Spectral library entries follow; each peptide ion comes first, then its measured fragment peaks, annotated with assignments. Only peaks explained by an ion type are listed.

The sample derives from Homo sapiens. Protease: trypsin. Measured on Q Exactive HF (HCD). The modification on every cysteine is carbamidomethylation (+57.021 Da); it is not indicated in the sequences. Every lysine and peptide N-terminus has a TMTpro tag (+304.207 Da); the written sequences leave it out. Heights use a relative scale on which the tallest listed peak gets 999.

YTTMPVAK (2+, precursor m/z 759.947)
305.2147 379 intact tag
440.2833 218 a1
451.3204 580 y1
468.2784 479 b1
522.3579 464 y2
541.3336 41 a2
569.3265 244 b2
621.4262 51 y3
642.3799 60 a3
652.3628 182 b3-H2O
670.3741 496 b3
718.4795 999 y4
773.4211 165 a4
783.4044 149 b4-H2O
801.4150 541 b4
849.5208 165 y5
950.5698 82 y6
969.5413 43 a6
997.5369 159 b6
1051.6176 120 y7
1068.5747 97 b7
Certainty: 99%

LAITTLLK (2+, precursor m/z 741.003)
305.2147 447 intact tag
390.3040 387 a1
418.2989 960 b1
451.3207 910 y1
461.3416 54 a2
489.3363 999 b2
564.4052 558 y2
574.4277 89 a3
602.4207 676 b3
677.4896 265 y3
685.4587 56 b4-H2O
703.4690 316 b4
778.5377 291 y4
786.5065 246 b5-H2O
804.5170 308 b5
879.5853 438 y5
889.6053 79 a6
899.5908 278 b6-H2O
917.6018 290 b6
992.6689 166 y6
1012.6746 31 b7-H2O
1030.6860 245 b7
1063.7068 203 y7
Certainty: 99%

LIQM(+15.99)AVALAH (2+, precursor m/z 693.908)
110.0718 461 immonium H
156.0771 999 y1
171.1129 21 internal AV
185.1290 20 internal AL
209.1037 95 y2-H2O
227.1142 360 y2
242.1502 18 internal IQ
305.2142 72 intact tag
340.1988 75 y3
390.3043 64 a1
411.2363 74 y4
418.2989 221 b1
503.3889 32 a2
510.3052 19 y5
531.3837 232 b2
631.4487 19 a3
659.4423 250 b3
661.9086 38 precursor-CH4SO^2
742.4816 101 b4-CH4SO
806.4797 63 b4
813.5174 156 b5-CH4SO
877.5158 165 b5
912.5858 132 b6-CH4SO
948.5934 19 a6
976.5881 72 b6
983.6238 143 b7-CH4SO
1047.6212 110 b7
1096.7065 58 b8-CH4SO
1160.7080 19 b8
1167.7393 30 b9-CH4SO
1231.7474 22 b9
Certainty: 99%